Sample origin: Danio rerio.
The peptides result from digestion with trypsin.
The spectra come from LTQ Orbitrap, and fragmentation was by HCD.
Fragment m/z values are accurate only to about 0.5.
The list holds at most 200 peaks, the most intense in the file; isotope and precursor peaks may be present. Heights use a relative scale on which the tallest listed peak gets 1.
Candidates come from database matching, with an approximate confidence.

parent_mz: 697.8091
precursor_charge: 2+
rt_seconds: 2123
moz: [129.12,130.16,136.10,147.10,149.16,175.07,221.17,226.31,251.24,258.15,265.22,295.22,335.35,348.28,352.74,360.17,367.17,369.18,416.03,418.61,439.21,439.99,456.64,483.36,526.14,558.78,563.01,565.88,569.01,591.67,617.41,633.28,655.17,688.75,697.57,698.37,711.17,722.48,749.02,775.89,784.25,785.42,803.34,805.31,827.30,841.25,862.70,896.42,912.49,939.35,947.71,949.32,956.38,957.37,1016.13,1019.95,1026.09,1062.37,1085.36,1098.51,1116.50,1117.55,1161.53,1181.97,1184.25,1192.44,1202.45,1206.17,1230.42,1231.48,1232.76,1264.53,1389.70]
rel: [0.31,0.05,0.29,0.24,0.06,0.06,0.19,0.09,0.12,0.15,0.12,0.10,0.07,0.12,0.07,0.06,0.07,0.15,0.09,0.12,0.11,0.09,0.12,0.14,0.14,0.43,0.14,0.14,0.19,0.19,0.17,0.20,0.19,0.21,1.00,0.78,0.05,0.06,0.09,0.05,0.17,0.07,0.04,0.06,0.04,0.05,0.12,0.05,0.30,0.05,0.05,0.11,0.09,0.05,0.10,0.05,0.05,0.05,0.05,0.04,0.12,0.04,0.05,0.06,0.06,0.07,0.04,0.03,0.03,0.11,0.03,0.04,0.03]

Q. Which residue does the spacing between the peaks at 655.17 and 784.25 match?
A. The distance between the peaks is 129.08, which fits the residue mass of glutamate (E), 129.04.

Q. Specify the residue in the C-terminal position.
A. Lysine, symbol K.

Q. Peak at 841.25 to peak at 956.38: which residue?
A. The interval measures 115.13 and matches aspartate (D), residue mass 115.03.

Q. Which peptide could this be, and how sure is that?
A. YDGFKETDYEK, confident

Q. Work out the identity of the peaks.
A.
| m/z | ion |
|---|---|
| 129.12 | y1-H2O+ |
| 147.10 | y1+ |
| 251.24 | a2+ |
| 439.21 | y3+ |
| 456.64 | y7++ |
| 483.36 | b4+ |
| 558.78 | y9++ |
| 655.17 | y5+ |
| 688.75 | p-H2O++ |
| 784.25 | y6+ |
| 785.42 | y6+ 13C |
| 841.25 | b7+ |
| 912.49 | y7+ |
| 939.35 | b8-NH3+ |
| 956.38 | b8+ |
| 957.37 | b8+ 13C |
| 1098.51 | y9-H2O+ |
| 1116.50 | y9+ |
| 1117.55 | y9+ 13C |
| 1230.42 | b10-H2O+ |
| 1231.48 | y10+ or b10-NH3+ |

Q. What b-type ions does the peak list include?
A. b4, b7 and b8.

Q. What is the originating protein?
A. FACT complex subunit SSRP1 (ssrp1a, F1QEB4), residues 74 to 84.